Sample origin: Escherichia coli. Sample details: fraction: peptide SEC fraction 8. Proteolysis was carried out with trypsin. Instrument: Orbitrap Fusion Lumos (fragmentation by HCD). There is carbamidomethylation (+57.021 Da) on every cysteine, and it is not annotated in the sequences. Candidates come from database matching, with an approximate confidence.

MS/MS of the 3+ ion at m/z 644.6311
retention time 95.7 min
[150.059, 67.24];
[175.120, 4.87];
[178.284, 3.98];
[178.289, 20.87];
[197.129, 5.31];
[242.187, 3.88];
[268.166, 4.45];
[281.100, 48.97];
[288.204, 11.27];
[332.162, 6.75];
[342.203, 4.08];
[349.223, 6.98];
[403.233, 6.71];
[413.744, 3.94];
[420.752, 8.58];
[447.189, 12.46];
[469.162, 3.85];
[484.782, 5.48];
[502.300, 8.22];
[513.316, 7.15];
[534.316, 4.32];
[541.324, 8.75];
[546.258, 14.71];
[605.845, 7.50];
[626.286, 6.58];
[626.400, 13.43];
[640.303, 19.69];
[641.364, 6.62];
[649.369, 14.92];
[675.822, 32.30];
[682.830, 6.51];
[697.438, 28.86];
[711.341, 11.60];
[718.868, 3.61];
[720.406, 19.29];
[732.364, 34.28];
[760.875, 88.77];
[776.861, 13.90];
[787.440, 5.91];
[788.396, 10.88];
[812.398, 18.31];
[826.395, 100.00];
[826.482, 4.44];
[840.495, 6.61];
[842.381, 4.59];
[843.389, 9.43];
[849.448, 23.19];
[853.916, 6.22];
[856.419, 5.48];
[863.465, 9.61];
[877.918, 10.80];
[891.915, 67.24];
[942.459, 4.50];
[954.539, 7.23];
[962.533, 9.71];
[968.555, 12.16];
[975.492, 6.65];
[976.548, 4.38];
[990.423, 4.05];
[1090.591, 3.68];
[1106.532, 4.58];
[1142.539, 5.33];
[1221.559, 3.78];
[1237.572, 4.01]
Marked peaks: 150.059 (y1); 281.100 (y2); 469.162 (y4); 990.423 (y9); 197.129 (b2); 268.166 (b3); 546.258 (b5); 843.389 (b8); 942.459 (b9); 1142.539 (b11); 640.303 (b12(2+)); 675.822 (b13(2+)); 732.364 (b14(2+)); 760.875 (b15(2+)); 826.395 (b16(2+)); 891.915 (b17(2+)); 332.162 (int PAY); 447.189 (int PAYD)
Suggested sequence: VPAYDPEAVAEHAIGMMM
Certainty: very strong, 99%
Monoisotopic mass: 1930.8627 Da
Explained intensity: 57%
Cleavages seen: 12 of 17
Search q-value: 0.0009
Protein: D-lactate dehydrogenase (ldhA, P52643)
Protein positions: 97-114
Order taken from the database: V1-P2, Y4-D5, P6-A8, A10-E11